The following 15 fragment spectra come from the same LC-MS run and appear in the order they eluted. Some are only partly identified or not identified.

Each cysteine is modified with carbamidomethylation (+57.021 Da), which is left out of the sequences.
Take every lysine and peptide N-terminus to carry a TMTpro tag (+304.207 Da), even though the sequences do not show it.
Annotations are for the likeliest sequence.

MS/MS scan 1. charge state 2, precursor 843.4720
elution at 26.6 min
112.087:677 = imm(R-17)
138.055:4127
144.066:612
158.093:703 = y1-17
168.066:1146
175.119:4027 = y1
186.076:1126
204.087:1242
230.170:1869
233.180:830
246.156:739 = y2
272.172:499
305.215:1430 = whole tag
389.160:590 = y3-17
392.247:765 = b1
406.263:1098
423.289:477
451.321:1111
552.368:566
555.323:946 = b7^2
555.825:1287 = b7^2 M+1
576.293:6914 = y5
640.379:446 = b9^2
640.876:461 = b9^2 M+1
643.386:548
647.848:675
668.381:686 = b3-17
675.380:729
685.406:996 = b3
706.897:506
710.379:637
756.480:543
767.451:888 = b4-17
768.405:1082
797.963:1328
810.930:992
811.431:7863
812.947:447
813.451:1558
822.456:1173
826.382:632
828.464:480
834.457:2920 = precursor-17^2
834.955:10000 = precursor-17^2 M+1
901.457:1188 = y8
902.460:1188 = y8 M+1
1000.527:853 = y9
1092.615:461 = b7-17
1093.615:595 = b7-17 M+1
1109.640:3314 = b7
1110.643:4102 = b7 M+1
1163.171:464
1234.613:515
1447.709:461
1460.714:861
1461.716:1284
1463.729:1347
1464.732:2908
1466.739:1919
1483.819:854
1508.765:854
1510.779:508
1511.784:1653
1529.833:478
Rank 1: SHRVPLDVACAR selected as M+1, 0.99
Modified residues: only the fixed ones; Order not shown by the fragments: H2-R3, P5-D7, V8-A9

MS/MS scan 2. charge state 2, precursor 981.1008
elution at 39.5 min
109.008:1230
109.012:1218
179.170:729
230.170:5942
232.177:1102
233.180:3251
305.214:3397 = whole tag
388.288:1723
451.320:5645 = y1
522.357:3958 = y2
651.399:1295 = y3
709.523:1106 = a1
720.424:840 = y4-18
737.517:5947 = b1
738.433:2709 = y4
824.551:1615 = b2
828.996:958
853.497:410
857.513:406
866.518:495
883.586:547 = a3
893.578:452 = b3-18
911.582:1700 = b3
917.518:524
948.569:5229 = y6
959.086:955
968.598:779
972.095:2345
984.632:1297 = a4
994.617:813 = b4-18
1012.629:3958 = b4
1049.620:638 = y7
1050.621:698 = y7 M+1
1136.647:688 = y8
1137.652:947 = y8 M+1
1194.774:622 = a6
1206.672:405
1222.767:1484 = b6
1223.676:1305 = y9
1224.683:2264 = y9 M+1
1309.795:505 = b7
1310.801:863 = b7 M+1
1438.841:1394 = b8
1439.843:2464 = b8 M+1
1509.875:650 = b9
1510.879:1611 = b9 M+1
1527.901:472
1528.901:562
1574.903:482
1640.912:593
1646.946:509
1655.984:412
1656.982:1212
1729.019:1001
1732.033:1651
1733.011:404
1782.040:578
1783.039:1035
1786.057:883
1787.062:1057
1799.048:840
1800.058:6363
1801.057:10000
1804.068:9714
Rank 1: KSSTPLSEAK selected as M+1, 0.99
Modified residues: only the fixed ones; Order not shown by the fragments: P5-L6

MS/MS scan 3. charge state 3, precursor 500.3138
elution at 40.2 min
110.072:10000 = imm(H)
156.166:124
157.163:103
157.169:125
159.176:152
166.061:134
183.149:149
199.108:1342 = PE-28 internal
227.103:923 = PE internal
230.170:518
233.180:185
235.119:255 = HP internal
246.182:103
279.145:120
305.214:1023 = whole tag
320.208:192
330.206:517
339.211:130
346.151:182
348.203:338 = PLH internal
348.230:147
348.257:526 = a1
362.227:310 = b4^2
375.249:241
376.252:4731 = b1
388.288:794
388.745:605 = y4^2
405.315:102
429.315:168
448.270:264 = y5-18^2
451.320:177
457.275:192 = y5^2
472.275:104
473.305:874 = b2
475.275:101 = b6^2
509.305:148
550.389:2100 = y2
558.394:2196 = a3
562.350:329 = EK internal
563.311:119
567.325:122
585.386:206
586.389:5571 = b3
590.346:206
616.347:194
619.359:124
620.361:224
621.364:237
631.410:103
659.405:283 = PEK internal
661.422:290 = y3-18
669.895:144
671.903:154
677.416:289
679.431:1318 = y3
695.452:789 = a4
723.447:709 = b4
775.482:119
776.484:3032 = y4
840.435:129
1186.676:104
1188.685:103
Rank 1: APLHPEKV, 0.99
Modified residues: only the fixed ones; Precursor mass error: +2.1 ppm; Order not shown by the fragments: K7-V8

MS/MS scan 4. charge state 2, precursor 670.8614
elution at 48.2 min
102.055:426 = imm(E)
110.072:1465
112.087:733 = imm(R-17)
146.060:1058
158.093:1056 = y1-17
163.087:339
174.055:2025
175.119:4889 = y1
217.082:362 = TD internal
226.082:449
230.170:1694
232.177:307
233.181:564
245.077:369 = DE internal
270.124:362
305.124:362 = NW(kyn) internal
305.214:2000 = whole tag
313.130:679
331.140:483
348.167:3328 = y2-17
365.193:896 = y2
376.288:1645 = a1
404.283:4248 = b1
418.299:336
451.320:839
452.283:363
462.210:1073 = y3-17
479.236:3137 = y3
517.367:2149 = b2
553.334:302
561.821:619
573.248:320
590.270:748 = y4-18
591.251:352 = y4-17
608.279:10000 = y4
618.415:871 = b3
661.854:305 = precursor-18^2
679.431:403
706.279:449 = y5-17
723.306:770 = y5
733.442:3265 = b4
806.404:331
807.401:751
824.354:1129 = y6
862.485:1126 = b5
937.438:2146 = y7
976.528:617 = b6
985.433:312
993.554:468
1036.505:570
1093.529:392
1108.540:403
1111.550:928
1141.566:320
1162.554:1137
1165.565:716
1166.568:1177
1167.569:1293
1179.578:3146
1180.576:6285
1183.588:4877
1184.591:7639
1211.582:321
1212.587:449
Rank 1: VITDENW(kyn)R, 0.90
Modified residues: oxidation to kynurenine on W7; Precursor mass error: +1.9 ppm; Order not shown by the fragments: none

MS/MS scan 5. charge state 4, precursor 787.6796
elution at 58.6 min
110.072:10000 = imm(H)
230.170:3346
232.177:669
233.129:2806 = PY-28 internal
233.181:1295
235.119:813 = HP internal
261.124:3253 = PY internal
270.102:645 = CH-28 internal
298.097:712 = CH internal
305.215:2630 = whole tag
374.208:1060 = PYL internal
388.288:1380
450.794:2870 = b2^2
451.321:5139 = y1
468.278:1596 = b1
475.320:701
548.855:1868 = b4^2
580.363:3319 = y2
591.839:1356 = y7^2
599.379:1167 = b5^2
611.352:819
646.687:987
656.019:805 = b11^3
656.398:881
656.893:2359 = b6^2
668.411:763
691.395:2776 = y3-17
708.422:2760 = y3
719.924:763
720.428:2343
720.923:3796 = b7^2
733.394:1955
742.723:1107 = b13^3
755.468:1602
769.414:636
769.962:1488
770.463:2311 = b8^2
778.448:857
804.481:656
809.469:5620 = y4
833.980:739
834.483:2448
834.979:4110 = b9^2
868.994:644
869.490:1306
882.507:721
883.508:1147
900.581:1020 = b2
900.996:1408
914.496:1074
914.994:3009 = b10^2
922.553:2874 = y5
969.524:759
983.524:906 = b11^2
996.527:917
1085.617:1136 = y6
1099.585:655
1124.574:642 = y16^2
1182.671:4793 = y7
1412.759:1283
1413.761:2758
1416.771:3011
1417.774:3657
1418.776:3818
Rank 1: YKPVTN(deam)QVECHPYLTQEK, 0.70; YKPVTNQ(deam)VECHPYLTQEK, 0.20

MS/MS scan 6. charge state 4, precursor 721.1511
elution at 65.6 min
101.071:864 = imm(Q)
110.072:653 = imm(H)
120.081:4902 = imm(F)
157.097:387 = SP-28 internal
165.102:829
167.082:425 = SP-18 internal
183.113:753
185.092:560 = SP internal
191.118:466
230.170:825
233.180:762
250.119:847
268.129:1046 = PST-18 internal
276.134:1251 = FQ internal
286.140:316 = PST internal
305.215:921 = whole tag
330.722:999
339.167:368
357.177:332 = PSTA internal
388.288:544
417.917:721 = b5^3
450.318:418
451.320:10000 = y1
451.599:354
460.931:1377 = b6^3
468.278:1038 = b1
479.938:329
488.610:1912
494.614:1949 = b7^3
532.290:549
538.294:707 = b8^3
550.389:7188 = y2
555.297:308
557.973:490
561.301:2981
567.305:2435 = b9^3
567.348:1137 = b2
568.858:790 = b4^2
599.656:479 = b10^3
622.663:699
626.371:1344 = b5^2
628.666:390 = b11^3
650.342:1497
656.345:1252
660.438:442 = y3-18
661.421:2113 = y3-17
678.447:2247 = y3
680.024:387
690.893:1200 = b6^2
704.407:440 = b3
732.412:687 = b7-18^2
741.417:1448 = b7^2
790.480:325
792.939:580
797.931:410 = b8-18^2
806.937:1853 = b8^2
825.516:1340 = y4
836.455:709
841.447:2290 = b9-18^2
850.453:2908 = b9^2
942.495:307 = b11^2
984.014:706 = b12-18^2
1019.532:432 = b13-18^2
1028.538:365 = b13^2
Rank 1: YVHKDETMSPSTAFQVK selected as M+1, 0.99
Modified residues: only the fixed ones; Order not shown by the fragments: T12-A13

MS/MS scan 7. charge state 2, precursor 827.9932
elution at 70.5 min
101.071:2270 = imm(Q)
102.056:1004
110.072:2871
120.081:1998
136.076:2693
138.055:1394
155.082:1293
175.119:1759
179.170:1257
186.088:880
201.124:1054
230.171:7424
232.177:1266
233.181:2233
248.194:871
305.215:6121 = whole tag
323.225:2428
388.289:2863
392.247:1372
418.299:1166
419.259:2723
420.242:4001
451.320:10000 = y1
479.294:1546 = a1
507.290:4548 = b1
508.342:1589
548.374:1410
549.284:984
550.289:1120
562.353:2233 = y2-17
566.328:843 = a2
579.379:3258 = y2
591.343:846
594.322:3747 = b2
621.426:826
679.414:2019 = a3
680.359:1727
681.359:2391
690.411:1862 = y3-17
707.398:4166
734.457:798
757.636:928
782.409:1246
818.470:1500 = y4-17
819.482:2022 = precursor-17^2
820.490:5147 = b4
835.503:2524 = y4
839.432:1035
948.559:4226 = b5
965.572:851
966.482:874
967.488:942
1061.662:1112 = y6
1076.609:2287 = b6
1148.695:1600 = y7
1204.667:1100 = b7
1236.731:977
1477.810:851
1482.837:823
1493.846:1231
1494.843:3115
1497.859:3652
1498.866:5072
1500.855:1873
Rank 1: W(ox)SLLQQQK, 0.90
Modified residues: oxidation on W1; Precursor mass error: +1.2 ppm; Order not shown by the fragments: none

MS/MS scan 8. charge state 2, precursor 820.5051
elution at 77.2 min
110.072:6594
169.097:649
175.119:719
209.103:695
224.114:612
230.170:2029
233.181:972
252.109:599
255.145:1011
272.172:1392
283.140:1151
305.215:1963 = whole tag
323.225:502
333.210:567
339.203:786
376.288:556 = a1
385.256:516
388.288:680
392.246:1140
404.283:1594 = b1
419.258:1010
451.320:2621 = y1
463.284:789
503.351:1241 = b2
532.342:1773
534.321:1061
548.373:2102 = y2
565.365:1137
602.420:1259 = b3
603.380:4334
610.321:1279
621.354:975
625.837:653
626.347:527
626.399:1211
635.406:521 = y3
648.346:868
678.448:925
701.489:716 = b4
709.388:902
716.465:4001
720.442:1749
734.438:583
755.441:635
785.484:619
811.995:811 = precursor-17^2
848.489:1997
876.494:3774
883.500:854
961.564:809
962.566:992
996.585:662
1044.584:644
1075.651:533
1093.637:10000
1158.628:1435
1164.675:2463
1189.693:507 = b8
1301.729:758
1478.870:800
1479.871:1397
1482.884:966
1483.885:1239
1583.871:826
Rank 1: VVVVW(kyn)NSPK, 0.40

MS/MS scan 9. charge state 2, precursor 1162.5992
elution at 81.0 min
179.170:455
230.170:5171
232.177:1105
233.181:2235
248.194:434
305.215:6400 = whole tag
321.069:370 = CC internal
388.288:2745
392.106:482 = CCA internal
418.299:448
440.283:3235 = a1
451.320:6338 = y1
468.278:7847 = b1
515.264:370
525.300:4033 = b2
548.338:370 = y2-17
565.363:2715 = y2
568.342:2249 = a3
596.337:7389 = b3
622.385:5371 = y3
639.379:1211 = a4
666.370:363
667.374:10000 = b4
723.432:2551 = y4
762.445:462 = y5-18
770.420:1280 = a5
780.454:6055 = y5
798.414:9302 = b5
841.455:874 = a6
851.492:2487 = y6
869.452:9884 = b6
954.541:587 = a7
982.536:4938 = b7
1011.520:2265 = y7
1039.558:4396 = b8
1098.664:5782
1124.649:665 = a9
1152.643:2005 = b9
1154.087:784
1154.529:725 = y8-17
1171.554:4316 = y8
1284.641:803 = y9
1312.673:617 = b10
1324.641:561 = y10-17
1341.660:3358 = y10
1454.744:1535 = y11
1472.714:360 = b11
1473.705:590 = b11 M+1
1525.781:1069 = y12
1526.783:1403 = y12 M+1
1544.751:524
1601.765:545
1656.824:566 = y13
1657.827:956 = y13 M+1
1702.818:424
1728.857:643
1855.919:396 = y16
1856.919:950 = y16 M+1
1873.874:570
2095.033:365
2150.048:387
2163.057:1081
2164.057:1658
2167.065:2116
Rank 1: YGAAMALGICCAGTGNK selected as M+1, 0.99
Modified residues: only the fixed ones; Order not shown by the fragments: none

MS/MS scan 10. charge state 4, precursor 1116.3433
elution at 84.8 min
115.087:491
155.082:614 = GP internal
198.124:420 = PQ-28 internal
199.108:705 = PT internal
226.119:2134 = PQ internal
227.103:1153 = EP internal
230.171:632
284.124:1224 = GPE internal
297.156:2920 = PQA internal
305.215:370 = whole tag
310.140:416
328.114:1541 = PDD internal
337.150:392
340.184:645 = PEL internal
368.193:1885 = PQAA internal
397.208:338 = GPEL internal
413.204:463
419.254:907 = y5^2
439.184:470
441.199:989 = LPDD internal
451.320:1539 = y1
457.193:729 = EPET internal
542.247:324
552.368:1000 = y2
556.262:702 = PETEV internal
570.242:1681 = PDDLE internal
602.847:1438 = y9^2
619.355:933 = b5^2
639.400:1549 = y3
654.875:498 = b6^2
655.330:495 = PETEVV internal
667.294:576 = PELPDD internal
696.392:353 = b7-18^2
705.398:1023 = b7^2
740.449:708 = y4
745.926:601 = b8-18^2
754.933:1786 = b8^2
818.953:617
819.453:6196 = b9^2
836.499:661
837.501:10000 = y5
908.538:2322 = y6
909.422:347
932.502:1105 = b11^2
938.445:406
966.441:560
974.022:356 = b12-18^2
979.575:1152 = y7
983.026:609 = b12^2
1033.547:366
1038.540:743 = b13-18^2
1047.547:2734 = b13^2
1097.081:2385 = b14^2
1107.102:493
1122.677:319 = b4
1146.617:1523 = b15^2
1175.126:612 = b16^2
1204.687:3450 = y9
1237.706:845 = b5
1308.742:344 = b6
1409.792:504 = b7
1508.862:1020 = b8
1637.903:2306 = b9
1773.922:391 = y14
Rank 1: EKQQDATVEPETEVVGPELPDDLEPQAAPTSTK selected as M+1, 0.99
Modified residues: only the fixed ones; Order not shown by the fragments: E1-Q4, P10-E11, P17-L19, P20-E24, P25-Q26

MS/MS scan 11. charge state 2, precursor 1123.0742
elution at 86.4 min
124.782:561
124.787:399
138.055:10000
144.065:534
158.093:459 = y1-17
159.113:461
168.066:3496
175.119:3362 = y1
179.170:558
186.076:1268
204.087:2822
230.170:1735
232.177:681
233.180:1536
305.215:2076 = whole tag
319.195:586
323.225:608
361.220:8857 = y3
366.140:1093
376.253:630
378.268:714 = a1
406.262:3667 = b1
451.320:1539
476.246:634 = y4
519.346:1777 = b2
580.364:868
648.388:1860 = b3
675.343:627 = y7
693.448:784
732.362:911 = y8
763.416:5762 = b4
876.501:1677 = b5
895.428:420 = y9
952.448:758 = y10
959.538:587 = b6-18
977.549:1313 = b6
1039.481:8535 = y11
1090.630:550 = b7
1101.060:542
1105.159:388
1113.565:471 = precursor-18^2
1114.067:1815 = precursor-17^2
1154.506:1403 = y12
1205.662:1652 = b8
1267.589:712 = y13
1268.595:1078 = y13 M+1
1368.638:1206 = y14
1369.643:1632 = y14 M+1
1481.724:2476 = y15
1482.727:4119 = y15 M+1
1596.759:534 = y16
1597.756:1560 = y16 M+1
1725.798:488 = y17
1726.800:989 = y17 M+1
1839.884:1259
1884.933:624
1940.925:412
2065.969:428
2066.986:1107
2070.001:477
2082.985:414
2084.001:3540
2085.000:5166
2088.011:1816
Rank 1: TLEDLTLDSGYGGAADSVR selected as M+1, 0.99
Modified residues: only the fixed ones; Order not shown by the fragments: G13-A15, S17-V18

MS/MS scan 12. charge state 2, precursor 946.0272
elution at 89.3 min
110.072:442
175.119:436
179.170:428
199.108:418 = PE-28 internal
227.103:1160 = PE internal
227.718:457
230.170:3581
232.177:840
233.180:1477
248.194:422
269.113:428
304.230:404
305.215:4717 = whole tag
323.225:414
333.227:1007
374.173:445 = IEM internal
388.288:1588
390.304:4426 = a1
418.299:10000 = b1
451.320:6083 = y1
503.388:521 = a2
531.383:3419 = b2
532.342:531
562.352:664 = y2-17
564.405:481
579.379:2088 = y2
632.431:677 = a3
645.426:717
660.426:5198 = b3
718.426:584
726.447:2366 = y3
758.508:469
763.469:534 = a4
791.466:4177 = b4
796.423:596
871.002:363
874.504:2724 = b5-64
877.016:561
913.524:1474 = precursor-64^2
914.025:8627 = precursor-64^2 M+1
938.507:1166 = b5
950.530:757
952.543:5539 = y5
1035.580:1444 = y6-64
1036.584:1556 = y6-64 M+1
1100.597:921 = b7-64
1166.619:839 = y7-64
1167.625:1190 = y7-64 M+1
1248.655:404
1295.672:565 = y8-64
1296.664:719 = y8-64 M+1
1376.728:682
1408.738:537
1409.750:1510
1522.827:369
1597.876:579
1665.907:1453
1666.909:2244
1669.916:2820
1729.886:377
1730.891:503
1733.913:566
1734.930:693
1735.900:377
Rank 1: IIEMM(ox)PEFQK selected as M+1, 0.98
Modified residues: oxidation on M5; Order not shown by the fragments: P6-E7

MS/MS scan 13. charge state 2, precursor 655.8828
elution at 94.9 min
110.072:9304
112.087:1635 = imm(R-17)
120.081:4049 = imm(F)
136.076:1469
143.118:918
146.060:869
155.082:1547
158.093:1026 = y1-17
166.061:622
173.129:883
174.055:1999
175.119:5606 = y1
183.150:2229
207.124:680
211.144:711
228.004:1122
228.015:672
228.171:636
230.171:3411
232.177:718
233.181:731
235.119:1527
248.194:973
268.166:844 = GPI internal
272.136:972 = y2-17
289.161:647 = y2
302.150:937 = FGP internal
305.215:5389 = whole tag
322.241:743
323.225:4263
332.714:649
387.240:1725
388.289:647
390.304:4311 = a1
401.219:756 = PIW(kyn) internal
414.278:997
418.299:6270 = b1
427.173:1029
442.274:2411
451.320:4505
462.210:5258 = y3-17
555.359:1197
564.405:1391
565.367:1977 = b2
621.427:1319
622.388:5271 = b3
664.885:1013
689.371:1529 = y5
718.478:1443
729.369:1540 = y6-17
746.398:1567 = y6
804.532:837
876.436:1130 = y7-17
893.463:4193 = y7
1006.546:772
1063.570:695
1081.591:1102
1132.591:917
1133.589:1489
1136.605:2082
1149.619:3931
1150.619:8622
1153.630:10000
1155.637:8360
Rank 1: IFGPIW(kyn)NR, 0.90
Modified residues: oxidation to kynurenine on W6; Precursor mass error: +3.3 ppm; Order not shown by the fragments: P4-W6

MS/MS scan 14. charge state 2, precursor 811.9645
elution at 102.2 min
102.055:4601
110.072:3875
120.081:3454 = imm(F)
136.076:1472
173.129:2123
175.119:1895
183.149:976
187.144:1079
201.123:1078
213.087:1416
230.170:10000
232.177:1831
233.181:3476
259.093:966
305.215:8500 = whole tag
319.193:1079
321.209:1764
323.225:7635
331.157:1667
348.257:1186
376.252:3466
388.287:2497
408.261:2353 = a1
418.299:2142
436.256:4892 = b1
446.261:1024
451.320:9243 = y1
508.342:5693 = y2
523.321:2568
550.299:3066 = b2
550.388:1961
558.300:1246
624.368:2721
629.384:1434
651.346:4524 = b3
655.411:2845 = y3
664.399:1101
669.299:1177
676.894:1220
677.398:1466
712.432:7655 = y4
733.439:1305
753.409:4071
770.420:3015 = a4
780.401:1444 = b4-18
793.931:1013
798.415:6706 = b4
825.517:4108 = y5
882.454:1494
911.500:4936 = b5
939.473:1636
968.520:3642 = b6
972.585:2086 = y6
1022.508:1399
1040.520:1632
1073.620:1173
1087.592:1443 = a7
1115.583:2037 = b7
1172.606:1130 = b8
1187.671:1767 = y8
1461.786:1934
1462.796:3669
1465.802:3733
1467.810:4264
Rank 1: MNTFLGFGK, 0.99
Modified residues: only the fixed ones; Precursor mass error: -0.2 ppm; Order not shown by the fragments: none

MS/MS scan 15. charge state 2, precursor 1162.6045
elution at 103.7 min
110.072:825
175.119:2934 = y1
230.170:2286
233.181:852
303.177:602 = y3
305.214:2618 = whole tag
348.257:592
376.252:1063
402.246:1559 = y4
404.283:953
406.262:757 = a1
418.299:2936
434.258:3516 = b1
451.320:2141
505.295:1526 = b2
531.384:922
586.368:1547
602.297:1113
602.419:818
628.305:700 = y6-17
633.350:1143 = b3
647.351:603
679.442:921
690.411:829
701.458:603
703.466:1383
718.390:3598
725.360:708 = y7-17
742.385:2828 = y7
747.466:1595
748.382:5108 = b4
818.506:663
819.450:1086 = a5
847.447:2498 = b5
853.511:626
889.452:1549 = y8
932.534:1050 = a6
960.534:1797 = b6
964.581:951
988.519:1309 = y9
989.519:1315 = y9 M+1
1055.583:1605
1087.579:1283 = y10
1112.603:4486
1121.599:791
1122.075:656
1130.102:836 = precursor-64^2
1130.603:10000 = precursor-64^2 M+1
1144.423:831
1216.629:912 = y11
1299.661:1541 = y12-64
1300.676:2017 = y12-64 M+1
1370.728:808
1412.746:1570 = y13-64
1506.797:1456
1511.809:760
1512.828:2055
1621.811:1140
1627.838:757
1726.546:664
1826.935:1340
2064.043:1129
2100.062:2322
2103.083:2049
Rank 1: EAQDVIM(ox)EVVFPNEVGAR selected as M+1, 0.99
Modified residues: oxidation on M7; Order not shown by the fragments: P12-E14, G16-A17

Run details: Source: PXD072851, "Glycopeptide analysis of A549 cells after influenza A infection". Cells lysed in strong lysis buffer, trypsin digestion, TMT labelling, glycopeptide enrichment with phenylboronic acid beads (glyco proteome), off-line pre-fractionation, nano-LC-MS/MS on Orbitrap (Q Exactive Plus / Exploris 480). Sample conditions: organism: Homo sapiens; influenza A virus; strain: A549; material: cells; fraction: F14. The digestion used trypsin. Ion dissociation was performed by HCD.